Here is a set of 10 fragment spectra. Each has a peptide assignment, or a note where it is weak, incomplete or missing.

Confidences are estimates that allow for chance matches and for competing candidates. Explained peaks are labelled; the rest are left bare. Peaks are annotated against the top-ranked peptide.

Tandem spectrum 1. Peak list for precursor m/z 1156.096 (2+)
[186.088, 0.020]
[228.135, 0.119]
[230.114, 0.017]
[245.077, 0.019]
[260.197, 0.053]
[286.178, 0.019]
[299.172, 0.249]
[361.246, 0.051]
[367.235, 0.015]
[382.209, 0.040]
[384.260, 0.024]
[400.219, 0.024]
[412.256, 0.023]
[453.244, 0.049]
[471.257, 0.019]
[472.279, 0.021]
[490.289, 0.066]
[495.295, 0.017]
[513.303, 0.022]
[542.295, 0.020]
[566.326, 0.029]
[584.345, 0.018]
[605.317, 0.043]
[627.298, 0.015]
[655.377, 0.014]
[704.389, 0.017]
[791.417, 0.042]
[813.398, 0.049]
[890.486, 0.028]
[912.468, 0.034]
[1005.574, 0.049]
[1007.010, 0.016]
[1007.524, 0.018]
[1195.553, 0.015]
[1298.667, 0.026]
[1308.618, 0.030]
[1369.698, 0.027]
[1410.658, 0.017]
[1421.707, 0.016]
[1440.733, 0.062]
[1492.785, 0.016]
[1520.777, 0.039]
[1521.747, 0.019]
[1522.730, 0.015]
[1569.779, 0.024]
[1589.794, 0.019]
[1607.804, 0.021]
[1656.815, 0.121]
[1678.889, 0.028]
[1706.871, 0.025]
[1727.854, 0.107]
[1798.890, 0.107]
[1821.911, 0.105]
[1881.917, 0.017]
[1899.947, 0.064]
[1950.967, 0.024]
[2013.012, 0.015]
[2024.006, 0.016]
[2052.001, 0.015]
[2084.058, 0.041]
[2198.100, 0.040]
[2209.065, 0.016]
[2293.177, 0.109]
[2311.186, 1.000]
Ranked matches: no confident match
Observed mass: 2310.177 Da

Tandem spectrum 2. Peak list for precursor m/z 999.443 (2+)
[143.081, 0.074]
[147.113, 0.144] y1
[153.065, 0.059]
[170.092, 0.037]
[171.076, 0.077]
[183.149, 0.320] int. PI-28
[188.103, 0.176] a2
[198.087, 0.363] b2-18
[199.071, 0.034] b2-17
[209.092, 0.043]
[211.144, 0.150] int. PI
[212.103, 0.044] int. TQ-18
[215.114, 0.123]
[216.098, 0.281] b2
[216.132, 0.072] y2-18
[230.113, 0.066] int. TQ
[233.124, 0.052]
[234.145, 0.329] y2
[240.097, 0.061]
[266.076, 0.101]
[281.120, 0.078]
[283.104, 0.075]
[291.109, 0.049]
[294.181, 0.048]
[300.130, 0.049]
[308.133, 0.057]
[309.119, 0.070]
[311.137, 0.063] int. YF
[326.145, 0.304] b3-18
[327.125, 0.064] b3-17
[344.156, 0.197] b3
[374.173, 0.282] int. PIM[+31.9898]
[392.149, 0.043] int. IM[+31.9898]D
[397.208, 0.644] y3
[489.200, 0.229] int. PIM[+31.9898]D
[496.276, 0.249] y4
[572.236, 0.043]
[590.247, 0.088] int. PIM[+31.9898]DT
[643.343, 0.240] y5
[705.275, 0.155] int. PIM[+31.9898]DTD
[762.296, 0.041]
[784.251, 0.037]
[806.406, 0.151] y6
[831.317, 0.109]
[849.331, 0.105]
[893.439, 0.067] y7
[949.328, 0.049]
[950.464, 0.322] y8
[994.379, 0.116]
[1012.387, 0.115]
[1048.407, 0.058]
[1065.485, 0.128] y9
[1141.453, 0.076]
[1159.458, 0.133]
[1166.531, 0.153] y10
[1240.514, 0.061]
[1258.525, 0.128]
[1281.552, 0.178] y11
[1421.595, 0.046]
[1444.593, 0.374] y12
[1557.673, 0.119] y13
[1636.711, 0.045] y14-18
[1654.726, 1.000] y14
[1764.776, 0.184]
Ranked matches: {"NTQPIM[+31.9898]DTDGSYFVYSK": "strong"}
Theoretical neutral mass: 1996.8724 Da; Observed mass: 1996.871 Da

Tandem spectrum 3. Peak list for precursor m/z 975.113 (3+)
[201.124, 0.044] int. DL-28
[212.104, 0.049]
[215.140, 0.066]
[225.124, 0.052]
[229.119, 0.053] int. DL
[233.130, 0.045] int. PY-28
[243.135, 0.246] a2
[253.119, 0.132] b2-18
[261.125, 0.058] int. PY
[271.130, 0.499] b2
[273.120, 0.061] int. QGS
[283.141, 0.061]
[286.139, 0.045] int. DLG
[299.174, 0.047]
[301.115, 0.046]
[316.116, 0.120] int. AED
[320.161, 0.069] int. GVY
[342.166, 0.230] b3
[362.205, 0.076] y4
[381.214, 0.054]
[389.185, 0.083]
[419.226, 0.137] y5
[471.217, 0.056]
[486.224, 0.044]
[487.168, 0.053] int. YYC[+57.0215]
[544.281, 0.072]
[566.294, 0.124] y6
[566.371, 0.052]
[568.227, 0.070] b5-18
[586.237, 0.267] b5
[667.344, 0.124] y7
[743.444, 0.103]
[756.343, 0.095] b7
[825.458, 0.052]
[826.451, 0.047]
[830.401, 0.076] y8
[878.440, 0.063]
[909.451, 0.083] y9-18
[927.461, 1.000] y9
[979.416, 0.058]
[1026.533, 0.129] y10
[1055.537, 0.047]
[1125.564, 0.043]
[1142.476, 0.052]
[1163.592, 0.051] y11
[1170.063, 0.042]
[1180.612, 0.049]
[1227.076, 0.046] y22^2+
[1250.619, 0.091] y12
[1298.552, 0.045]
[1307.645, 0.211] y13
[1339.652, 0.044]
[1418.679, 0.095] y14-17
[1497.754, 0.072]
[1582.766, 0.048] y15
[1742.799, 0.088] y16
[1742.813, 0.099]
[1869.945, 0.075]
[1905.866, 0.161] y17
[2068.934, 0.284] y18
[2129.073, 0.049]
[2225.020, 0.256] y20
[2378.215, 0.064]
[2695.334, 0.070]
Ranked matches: {"[+42.0106]-VEAEDLGVYYC[+57.0215]FQGSHVPYTFGGGTK": "moderate"}
Observed mass: 2922.317 Da

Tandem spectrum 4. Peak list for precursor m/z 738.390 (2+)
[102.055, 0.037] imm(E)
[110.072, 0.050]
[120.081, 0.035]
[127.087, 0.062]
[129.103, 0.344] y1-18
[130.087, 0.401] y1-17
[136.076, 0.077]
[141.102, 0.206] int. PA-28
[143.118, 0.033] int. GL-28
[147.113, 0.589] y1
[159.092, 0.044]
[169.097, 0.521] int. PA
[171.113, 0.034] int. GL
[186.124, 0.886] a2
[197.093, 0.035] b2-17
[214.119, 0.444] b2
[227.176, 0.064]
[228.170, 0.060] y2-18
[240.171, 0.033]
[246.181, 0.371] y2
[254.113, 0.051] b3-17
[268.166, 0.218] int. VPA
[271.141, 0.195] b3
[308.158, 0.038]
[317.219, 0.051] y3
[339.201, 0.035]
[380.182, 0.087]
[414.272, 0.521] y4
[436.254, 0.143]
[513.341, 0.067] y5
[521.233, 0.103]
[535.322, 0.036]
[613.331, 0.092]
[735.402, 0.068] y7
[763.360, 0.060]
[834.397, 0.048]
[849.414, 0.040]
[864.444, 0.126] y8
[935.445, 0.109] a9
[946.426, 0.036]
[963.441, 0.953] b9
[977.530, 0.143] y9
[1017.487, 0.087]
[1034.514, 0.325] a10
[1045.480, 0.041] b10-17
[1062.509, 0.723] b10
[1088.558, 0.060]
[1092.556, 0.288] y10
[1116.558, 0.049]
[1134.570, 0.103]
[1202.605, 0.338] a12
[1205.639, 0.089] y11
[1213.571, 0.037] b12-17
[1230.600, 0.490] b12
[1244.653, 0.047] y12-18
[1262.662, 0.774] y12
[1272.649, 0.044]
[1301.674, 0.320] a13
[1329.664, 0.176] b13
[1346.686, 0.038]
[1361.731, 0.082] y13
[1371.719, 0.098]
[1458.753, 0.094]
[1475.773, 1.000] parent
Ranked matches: {"NVGLDIEAEVPAVK and a sodium ion in place of a proton (+21.982 Da), position not fixed by the fragments": "strong"}
Observed mass: 1474.765 Da

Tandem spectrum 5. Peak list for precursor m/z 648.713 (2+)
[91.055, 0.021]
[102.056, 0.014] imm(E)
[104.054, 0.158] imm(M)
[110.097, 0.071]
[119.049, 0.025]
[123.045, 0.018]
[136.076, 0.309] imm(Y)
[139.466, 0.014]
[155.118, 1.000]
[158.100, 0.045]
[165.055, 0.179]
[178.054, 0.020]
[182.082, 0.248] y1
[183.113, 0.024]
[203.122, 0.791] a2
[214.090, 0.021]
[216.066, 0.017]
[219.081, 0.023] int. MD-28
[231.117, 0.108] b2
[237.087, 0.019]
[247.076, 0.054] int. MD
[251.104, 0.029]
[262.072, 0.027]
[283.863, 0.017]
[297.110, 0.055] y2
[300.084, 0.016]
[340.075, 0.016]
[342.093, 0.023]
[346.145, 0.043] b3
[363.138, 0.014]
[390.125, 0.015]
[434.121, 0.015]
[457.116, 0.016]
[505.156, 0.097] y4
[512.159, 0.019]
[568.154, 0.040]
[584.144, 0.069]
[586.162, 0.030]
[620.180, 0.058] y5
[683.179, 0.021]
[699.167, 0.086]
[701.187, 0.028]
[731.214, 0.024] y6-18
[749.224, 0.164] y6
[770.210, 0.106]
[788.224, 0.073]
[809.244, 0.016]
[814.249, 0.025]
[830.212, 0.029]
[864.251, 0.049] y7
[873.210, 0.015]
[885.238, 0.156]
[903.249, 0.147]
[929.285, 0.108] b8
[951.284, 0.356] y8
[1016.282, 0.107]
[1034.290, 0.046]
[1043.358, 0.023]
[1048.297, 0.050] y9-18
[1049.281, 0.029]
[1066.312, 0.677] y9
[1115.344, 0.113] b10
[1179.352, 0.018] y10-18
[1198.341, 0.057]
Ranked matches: {"VMDSDEDDADY, carrying a sodium ion in place of a proton (+21.982 Da) at an undetermined site": "strong"}
Species: Mus musculus; Observed mass: 1295.411 Da

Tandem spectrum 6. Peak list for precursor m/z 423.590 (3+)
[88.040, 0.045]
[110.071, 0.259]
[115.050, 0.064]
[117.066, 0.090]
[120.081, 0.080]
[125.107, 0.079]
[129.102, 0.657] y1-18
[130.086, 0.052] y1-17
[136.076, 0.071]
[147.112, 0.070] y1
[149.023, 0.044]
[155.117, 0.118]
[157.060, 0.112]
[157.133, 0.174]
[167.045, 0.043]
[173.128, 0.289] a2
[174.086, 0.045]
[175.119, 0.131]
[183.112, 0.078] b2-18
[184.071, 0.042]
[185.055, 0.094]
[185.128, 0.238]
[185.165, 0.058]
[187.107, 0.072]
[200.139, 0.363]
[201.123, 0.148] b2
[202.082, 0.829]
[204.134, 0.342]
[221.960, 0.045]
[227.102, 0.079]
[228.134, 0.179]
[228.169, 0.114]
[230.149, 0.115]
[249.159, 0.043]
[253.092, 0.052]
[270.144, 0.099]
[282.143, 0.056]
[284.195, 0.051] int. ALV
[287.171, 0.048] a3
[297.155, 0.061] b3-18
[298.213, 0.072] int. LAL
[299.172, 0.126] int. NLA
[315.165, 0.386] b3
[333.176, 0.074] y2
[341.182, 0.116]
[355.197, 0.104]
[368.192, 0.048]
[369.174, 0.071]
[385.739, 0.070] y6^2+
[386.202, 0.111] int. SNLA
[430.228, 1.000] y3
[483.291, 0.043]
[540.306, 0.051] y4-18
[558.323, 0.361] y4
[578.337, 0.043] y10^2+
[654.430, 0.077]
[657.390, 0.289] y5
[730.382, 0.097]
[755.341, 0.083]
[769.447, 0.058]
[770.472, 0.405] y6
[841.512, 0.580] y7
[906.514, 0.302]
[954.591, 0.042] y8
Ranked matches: {"LSNLALVKPE[+57.0215]K": "moderate"}
Observed mass: 1267.748 Da

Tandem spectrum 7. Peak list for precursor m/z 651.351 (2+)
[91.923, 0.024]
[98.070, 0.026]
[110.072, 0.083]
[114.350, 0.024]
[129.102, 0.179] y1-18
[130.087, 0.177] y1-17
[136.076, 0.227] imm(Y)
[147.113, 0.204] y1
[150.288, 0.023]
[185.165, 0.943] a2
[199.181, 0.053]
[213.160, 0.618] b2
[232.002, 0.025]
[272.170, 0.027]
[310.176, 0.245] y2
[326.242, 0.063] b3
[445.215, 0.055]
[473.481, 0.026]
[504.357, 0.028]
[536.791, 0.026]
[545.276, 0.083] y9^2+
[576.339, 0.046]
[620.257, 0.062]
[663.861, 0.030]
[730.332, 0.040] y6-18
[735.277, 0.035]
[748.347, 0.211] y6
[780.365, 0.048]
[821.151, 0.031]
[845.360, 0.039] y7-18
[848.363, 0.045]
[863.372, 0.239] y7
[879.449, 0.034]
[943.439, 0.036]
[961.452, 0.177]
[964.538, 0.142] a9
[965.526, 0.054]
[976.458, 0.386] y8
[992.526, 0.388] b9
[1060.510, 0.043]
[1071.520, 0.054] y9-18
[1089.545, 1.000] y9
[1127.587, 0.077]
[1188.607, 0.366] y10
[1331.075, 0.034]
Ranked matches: {"IVLLDSSLEYK plus a sodium ion in place of a proton (+21.982 Da), site not determined": "strong"}
Species: Mus musculus; Observed mass: 1300.687 Da

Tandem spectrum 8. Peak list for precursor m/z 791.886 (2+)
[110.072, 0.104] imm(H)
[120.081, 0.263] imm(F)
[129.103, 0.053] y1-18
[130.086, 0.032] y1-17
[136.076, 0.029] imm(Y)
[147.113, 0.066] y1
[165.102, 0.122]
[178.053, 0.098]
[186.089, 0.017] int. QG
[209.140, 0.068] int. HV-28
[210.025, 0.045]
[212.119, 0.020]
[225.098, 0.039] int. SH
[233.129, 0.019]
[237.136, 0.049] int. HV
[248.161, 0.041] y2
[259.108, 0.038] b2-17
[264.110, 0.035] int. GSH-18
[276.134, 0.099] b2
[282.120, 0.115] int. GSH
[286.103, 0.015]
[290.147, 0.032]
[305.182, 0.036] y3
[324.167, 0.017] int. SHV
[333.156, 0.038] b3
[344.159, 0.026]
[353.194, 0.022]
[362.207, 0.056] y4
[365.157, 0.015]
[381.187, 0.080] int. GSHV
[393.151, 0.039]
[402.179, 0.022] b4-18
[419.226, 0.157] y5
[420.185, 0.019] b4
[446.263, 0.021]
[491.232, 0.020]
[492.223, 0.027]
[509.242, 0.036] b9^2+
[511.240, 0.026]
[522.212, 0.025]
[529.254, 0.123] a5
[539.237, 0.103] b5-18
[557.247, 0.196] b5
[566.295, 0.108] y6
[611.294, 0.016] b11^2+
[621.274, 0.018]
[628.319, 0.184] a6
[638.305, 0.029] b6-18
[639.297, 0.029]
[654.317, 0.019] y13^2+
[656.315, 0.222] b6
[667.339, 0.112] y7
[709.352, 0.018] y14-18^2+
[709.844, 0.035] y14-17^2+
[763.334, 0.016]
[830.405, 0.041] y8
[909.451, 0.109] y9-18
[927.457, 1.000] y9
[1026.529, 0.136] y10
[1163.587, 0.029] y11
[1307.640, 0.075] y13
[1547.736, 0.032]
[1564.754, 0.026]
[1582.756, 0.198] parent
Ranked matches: {"FQGSHVPYTFGGGTK": "very strong"}
Theoretical neutral mass: 1581.7576 Da; Observed mass: 1581.757 Da

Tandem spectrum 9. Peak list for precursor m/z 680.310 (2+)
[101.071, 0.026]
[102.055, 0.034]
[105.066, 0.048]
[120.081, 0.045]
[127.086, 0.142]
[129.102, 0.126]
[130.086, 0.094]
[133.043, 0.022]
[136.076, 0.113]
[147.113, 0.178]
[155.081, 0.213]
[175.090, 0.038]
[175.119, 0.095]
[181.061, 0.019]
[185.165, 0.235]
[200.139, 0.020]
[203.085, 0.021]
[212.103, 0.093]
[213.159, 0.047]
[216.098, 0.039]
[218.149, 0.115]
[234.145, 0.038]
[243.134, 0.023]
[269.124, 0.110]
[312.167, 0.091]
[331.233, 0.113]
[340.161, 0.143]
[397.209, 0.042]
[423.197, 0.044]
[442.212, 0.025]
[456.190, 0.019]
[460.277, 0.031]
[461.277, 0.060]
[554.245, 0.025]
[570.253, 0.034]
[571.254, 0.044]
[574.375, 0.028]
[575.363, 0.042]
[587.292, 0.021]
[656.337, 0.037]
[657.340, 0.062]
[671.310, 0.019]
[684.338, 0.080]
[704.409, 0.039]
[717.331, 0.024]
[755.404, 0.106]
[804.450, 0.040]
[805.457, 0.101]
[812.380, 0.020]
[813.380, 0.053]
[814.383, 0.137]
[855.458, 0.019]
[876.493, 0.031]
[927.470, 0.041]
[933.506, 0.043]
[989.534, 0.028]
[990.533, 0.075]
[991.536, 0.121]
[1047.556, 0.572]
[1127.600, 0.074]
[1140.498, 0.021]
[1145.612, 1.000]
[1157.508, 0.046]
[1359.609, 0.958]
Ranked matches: no peptide assigned
Observed mass: 1358.605 Da

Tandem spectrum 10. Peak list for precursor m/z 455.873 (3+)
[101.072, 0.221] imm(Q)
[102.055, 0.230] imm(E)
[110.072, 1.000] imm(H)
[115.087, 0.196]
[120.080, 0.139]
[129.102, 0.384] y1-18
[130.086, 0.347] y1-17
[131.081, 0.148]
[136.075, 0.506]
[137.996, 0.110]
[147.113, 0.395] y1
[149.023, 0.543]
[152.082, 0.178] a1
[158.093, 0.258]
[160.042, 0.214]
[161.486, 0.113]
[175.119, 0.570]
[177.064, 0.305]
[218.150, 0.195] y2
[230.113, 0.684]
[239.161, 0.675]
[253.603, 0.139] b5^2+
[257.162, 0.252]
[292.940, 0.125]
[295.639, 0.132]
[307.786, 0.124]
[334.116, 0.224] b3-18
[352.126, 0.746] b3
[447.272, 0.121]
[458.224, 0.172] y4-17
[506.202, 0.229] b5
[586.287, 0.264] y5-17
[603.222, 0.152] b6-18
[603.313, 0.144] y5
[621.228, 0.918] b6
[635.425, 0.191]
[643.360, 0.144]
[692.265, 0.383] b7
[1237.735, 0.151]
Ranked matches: {"[+42.0106]-HGDPGDAAQQEAK": "strong"}
Theoretical neutral mass: 1364.5957 Da; Species: Mus musculus; Observed mass: 1364.597 Da

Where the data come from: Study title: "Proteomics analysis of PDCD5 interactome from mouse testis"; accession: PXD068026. Organism: Mus musculus. The peptides result from digestion with trypsin. Instrument used: Q Exactive Plus. Where isotope peaks gave a fragment's charge, it was converted to its singly charged m/z.